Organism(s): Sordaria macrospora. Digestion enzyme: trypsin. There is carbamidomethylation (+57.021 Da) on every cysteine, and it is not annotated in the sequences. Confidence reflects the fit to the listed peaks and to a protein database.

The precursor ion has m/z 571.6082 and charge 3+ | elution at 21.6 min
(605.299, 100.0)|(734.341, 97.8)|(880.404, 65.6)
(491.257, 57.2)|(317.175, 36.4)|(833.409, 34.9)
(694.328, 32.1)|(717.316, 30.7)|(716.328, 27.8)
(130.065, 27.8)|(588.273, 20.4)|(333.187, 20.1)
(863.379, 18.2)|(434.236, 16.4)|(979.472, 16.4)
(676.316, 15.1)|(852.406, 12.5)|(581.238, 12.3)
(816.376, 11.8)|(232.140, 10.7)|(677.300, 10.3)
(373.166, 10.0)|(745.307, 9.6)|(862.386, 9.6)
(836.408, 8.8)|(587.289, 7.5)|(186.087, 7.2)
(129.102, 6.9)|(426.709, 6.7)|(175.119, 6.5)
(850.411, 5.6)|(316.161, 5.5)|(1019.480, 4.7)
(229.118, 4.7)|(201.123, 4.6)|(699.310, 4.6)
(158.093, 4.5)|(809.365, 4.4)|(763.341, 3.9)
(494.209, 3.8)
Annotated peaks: y6 = 605.30, y7 = 734.34, b8 = 880.40, y5 = 491.26, y8 = 833.41, b7 = 694.33, y7-NH3 = 717.32, y7-H2O = 716.33, y6-NH3 = 588.27, y3 = 333.19, b8-NH3 = 863.38, y4 = 434.24, b9 = 979.47, b7-H2O = 676.32, a8 = 852.41, b6 = 581.24, y8-NH3 = 816.38, y2 = 232.14, b7-NH3 = 677.30, b8-H2O = 862.39, y6-H2O = 587.29, b2 = 186.09, y1 = 175.12, y3-NH3 = 316.16, y9 = 1019.48, internal VE = 229.12, internal SL = 201.12, a2 = 158.09, b5 = 494.21
Hits:
1. ANNGHSLWVENGTTGR 0.99
Mods: none | Error: +0.1 ppm | Intensity explained: 84% | Source protein: Amine oxidase domain-containing protein (SMACR_05649, A0A8S8ZDI6) | Location: 274-289 | Precursor neutral mass: 1711.803 Da | Order not fixed by the main ion series: A1-N2, N3-H5